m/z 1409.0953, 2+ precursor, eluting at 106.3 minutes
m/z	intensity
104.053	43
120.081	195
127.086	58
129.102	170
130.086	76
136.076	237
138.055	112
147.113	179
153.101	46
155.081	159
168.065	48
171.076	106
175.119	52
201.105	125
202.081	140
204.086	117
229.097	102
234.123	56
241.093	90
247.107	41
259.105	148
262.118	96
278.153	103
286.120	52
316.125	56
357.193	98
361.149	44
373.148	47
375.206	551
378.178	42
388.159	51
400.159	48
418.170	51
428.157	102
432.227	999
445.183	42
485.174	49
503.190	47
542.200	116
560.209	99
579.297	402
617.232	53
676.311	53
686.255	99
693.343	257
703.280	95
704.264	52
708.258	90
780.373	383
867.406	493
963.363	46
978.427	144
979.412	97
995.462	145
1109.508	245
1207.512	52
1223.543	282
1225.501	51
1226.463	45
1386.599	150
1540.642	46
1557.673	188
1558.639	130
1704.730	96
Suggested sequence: GSNFGGGGSYNDFGNYNNQSSNFGPMK
Reliability: near certain
Close rivals: none
PTMs: none
Elemental formula: C120H165N35O43S
Calculated monoisotopic mass: 2816.1521 Da
Share of listed intensity explained: 78%
Cleavages seen: 15 of 26
Residues the ladder does not order: G1-N3, F4-D12, G14-N15
Explained peaks: [(104.053, "imm. M"), (120.081, "imm. F"), (127.086, "int. GP-28"), (129.102, "y_1-18"), (130.086, "y_1-17"), (136.076, "imm. Y"), (147.113, "y_1"), (155.081, "int. GP"), (202.081, "int. SN"), (234.123, "int. NF-28"), (241.093, "b_3-18"), (259.105, "b_3"), (262.118, "int. NF"), (278.153, "y_2"), (286.120, "int. GPM"), (357.193, "y_3-18"), (375.206, "y_3"), (388.159, "b_4-18"), (432.227, "y_4"), (445.183, "b_5-18"), (503.190, "b_6-17"), (560.209, "b_7-17"), (579.297, "y_5"), (617.232, "b_8-17"), (676.311, "y_6-17"), (693.343, "y_6"), (703.280, "b_9-18"), (704.264, "b_9-17"), (780.373, "y_7"), (867.406, "y_8"), (978.427, "y_9-17"), (995.462, "y_9"), (1109.508, "y_10"), (1223.543, "y_11"), (1386.599, "y_12"), (1540.642, "y_14-17"), (1557.673, "y_14"), (1704.730, "y_15")]

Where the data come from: Sample organism: Homo sapiens. Experimental condition: material: breast tumour tissue (FFPE) spiked with super-SILAC mix. Which fragmentation method? HCD.